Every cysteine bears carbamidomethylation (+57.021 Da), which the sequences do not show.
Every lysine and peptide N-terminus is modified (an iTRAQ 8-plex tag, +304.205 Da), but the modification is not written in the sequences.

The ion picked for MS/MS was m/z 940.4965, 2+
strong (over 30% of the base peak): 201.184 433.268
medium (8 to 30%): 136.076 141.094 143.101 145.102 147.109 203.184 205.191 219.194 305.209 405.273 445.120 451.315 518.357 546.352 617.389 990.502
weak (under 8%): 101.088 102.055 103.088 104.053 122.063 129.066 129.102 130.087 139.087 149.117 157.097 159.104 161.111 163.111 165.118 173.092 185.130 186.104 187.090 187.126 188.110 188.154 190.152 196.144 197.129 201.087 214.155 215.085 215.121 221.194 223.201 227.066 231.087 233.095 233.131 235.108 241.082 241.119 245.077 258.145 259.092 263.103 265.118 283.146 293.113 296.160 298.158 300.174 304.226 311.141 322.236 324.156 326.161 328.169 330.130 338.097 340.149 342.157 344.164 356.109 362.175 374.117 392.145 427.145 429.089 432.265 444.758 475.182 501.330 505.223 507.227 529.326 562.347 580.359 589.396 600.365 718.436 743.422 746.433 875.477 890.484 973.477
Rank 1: QIAEEDFYEK 99%
Mods: only the fixed ones
Chemical formula: C71[13C]14H130N18[15N]2O27
Mass error: -2.1 ppm
Share of listed intensity explained: 41%
Bonds covered: 9 of 9
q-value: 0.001
Neutral mass: 1878.978 Da
Peak identities: [(102.055, "E immonium"), (136.076, "Y immonium"), (305.209, "intact tag"), (330.130, "internal AEE"), (356.109, "internal EED-H2O"), (374.117, "internal EED"), (392.145, "internal EDF"), (405.273, "a1"), (433.268, "b1"), (451.315, "y1"), (518.357, "a2"), (529.326, "b2-NH3"), (546.352, "b2"), (562.347, "y2-H2O"), (580.359, "y2"), (589.396, "a3"), (600.365, "b3-NH3"), (617.389, "b3"), (718.436, "a4"), (743.422, "y3"), (746.433, "b4"), (875.477, "b5"), (890.484, "y4"), (973.477, "b6-NH3"), (990.502, "b6")]

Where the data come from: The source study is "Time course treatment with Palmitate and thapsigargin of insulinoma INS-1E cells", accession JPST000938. The sample was obtained from Rattus rattus. Experimental condition: material: INS-1E insulinoma cells; strain: INS-1E. Protease for the digest: trypsin. Fragmentation: HCD; instrument: LTQ Orbitrap Velos.